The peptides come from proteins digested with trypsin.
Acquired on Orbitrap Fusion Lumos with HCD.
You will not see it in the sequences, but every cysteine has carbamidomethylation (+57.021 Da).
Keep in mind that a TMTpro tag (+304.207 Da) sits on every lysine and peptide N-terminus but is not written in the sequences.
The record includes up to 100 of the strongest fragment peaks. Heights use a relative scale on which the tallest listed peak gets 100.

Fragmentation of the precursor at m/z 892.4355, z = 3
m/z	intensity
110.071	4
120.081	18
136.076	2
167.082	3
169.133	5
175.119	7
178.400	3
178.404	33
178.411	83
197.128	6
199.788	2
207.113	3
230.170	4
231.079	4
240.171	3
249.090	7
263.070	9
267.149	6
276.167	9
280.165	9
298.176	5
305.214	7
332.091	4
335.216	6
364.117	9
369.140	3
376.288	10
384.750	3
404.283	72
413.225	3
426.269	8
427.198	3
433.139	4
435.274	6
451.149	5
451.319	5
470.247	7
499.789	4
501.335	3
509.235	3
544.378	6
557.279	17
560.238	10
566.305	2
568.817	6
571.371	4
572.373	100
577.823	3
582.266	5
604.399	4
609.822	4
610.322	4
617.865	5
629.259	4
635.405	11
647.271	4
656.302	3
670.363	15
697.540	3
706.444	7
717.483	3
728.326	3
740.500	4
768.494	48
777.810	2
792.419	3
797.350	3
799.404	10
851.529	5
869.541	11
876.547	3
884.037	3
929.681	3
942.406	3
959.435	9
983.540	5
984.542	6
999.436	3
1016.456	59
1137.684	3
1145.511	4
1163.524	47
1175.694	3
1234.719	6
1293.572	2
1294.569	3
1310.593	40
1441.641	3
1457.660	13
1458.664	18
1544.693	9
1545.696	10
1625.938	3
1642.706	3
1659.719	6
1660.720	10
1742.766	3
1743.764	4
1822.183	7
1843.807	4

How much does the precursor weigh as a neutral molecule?
Using (m/z − 1.00728) × 3, the mass is 2674.285 Da.

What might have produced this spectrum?
VPAPVTM[Oxidation]DSFFFGCELSGHTR
Confidence: secure

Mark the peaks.
  110.071 H immonium
  120.081 F immonium
  169.133 internal PV-28
  175.119 y(1)
  197.128 internal PV
  231.079 internal TM[Oxidation]-18
  249.090 internal TM[Oxidation]
  263.070 internal M[Oxidation]D
  276.167 y(2)
  280.165 internal PVT-18
  298.176 internal PVT
  305.214 cleaved tag
  364.117 internal TM[Oxidation]D
  376.288 a(1)
  404.283 b(1)
  413.225 y(3)
  451.149 internal TM[Oxidation]DS
  470.247 y(4)
  501.335 b(2)
  544.378 a(3)
  557.279 y(5)
  560.238 internal PVTM[Oxidation]D
  572.373 b(3)
  582.266 y(10)^2+
  647.271 internal PVTM[Oxidation]DS
  670.363 y(6)
  740.500 a(5)
  768.494 b(5)
  799.404 y(7)
  851.529 b(6)-18
  869.541 b(6)
  942.406 y(8)-17
  959.435 y(8)
  999.436 y(9)-17
  1016.456 y(9)
  1145.511 y(10)-18
  1163.524 y(10)
  1293.572 y(11)-17
  1294.569 y(11)-17 M+1
  1310.593 y(11)
  1457.660 y(12)
  1458.664 y(12) M+1
  1544.693 y(13)
  1545.696 y(13) M+1
  1642.706 y(14)-17
  1659.719 y(14)
  1660.720 y(14) M+1
  1742.766 y(15)-64
  1743.764 y(15)-64 M+1
  1843.807 y(16)-64

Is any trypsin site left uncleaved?
No missed sites.

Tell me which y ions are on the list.
y1, y2, y3, y4, y5, y6, y7, y8, y9, y10, y11, y12, y13 and y14.

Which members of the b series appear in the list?
b1, b2, b3, b5 and b6.